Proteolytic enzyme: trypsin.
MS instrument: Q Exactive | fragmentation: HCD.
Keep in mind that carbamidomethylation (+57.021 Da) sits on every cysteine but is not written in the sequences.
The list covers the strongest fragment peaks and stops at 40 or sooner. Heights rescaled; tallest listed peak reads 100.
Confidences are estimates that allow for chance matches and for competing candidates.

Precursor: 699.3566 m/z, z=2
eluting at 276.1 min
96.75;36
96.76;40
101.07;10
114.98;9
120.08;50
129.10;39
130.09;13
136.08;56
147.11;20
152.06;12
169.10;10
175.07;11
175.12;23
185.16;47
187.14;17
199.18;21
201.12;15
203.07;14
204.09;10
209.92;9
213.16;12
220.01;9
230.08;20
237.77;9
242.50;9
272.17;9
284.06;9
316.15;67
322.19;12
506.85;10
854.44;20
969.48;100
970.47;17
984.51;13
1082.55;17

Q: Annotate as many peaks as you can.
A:
- y(1), 175.12
- y(2), 322.19
- y(6), 854.44
- y(7), 969.48
- y(8), 1082.55
- b(2), 203.07
- b(3), 316.15
- a(2), 175.07
- imm Q, 101.07
- imm F, 120.08
- imm Y, 136.08

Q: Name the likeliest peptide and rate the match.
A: SDLIDYQQLFR
Probability correct: 99%

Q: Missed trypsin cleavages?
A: It has none.

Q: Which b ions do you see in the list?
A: b2 and b3.